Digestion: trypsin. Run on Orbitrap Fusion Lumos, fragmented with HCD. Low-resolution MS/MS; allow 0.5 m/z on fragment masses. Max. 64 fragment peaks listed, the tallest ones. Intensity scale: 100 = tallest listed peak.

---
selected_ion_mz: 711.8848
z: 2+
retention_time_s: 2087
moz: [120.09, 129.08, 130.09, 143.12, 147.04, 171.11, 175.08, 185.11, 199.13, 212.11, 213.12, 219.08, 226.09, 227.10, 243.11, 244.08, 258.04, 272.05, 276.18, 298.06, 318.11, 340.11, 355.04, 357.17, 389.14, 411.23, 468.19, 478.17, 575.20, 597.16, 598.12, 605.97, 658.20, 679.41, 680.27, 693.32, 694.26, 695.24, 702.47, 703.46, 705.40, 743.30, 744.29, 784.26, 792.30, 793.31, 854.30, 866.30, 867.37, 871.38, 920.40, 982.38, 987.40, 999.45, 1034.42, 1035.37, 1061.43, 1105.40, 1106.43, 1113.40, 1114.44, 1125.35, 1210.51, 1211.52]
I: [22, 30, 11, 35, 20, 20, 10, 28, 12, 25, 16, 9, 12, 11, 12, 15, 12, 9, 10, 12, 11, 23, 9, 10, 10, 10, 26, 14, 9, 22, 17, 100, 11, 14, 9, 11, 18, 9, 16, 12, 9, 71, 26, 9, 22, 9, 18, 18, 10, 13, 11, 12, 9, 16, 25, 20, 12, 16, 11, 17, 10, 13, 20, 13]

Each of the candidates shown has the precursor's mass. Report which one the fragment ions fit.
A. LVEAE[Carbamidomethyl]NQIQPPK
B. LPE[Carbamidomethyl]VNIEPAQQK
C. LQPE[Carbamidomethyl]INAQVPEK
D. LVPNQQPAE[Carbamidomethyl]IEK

Final answer: D, LVPNQQPAE[Carbamidomethyl]IEK.

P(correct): 90%
Assigned peaks: 147.04 [y_1], 276.18 [y_2], 389.14 [y_3], 575.20 [y_4], 743.30 [y_6], 871.38 [y_7], 999.45 [y_8], 1113.40 [y_9], 1210.51 [y_10], 605.97 [y_10^2], 213.12 [b_2], 1034.42 [b_9], 129.08 [y_1-18], 258.04 [y_2-18], 854.30 [y_7-17], 982.38 [y_8-17], 185.11 [a_2], 744.29 [y_6 M+1], 1035.37 [b_9 M+1], 1114.44 [y_9 M+1], 1211.52 [y_10 M+1]